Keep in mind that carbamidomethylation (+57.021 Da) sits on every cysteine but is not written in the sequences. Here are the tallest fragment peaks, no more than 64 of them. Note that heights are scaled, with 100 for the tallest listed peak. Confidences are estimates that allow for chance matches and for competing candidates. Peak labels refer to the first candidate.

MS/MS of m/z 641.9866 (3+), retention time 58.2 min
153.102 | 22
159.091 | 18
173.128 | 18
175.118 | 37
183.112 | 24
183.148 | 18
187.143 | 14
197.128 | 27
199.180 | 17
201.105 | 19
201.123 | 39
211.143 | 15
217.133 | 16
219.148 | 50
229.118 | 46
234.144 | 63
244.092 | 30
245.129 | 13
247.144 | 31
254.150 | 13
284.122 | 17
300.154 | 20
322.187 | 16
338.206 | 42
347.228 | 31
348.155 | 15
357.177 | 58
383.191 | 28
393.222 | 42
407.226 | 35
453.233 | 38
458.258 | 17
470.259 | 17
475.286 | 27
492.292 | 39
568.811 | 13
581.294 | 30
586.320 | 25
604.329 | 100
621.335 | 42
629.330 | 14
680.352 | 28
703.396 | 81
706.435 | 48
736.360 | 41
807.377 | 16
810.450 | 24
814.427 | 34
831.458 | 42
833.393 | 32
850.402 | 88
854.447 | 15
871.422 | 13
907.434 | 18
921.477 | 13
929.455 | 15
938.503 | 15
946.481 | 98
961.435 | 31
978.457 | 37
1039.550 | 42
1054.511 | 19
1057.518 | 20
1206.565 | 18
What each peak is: [(175.118, "y1"), (322.187, "y2"), (393.222, "y3"), (492.292, "y4"), (621.335, "y5"), (736.360, "y6"), (850.402, "y7"), (978.457, "y8"), (1206.565, "y10"), (247.144, "b2"), (833.393, "b8"), (946.481, "b9"), (961.435, "y8-NH3"), (629.330, "b6-H2O"), (1057.518, "b10-NH3"), (219.148, "a2"), (300.154, "LAD internal"), (348.155, "FEA internal"), (357.177, "DLQ internal")]
Sequence: VFEASLADLQNDEVAFR - confident
Monoisotopic mass: 1922.9374 Da | Precursor mass error: +0.3 ppm | Explained intensity: 37% | Bond coverage: 11 of 16 | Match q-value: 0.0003 | Neutral mass: 1922.938 Da | Residues whose order the peaks leave open: V1-F2, E3-A7

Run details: Coral skeleton with tissue was lysed in 5% SDS by brushing and tip sonication, then reduced (DTT), alkylated (CAA) and trypsin-digested on micro S-traps; label-free bottom-up LC-MS/MS on an Orbitrap Fusion Lumos. Recorded for this sample: organism: Dichocoenia stokesii; material: coral nubbin (tissue with skeleton). The digestion used trypsin. The measurements were made on Orbitrap Fusion Lumos.